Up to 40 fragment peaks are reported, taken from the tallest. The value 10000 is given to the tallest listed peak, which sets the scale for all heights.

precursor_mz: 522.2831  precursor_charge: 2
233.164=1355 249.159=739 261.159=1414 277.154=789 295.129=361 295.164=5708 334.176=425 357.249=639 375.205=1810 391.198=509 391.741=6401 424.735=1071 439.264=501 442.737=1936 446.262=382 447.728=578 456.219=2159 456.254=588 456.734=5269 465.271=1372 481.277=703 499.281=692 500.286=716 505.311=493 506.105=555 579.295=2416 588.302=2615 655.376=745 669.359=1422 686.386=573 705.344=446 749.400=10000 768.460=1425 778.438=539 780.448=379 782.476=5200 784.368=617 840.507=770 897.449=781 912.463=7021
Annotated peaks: y2 +YL (295.16); y4 +GL (465.27); y6 +GF (669.36); b3 +KVM[Oxidation] (375.21); b5 +GF (579.30); b7 +GL (749.40); b8 +Y (912.46); b8(2+) (456.73); y2-18 (277.15); b8-18(2+) (447.73); internal GLY (334.18)
First choice: KVM[Oxidation]GFGLYL
Estimated confidence: almost certain, 99%
Modified residues: oxidation on M3 | Elemental formula: C50H78N10O12S | Calculated mass: 1042.5521 Da | Intensity explained: 51% | Backbone bonds with an ion: 4 of 8 | Residues whose order the peaks leave open: K1-M3, G4-F5, G6-L7

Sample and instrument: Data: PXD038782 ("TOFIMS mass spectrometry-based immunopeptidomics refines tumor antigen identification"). The origin of the sample is Homo sapiens. Recorded for this sample: extract: HLA ligand immunoaffinity purification; method: Orbitrap Fusion Lumos DDA. Undigested sample; no protease applied. Dissociation method: CID.